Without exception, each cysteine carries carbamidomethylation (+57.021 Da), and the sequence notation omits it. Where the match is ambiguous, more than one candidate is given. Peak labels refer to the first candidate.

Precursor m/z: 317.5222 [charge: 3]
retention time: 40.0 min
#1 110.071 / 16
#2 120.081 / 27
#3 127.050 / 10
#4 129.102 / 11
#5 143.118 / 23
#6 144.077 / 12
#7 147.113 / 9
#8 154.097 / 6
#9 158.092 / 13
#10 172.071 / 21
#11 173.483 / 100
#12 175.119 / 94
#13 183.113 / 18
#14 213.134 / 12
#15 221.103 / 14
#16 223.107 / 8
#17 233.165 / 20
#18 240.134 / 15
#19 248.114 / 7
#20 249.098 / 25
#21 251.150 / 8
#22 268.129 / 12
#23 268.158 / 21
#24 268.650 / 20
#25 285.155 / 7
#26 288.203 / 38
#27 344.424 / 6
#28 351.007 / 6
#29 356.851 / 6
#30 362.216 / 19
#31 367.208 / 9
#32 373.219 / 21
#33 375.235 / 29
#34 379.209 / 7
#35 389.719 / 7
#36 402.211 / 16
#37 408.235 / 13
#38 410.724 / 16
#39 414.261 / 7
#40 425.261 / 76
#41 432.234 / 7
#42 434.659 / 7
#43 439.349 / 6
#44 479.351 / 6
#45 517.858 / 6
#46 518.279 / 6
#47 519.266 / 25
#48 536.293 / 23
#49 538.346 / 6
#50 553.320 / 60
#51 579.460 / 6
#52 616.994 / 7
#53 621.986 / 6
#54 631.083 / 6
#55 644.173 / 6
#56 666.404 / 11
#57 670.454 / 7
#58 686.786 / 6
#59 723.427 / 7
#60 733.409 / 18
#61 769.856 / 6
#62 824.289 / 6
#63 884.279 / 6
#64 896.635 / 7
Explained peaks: 175.119 is y1; 288.203 is y2; 425.261 is y3; 213.134 is y3^2; 553.320 is y4; 666.404 is y5; 723.427 is y6; 362.216 is y6^2; 285.155 is b3; 158.092 is y1-NH3; 408.235 is y3-NH3; 536.293 is y4-NH3; 268.650 is y4-NH3^2; 410.724 is y7-NH3^2; 268.129 is b3-NH3; 144.077 is NG-CO internal; 172.071 is NG internal; 251.150 is HL internal; 379.209 is LQH internal; 110.071 is imm H
Proposed peptide: LNGLQHLR
P(correct): 99%
Other contenders: -
Modifications: none; Calculated monoisotopic mass: 949.5457 Da; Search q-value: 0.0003; Protein match: 3-phosphoshikimate 1-carboxyvinyltransferase (CHLRE_03g181300v5, A8JH48); Residues: 293-300; Organism: Chlamydomonas reinhardtii; Observed mass: 949.545 Da

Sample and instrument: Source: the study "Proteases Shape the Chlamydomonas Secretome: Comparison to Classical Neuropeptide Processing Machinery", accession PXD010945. The sample originates from Chlamydomonas reinhardtii. Conditions of this sample: material: soluble secretome of mating gametes; extract: SDS-PAGE gel slice, tryptic digest. Digestion protease: trypsin. Mass spectrometer Orbitrap Fusion, fragmentation HCD.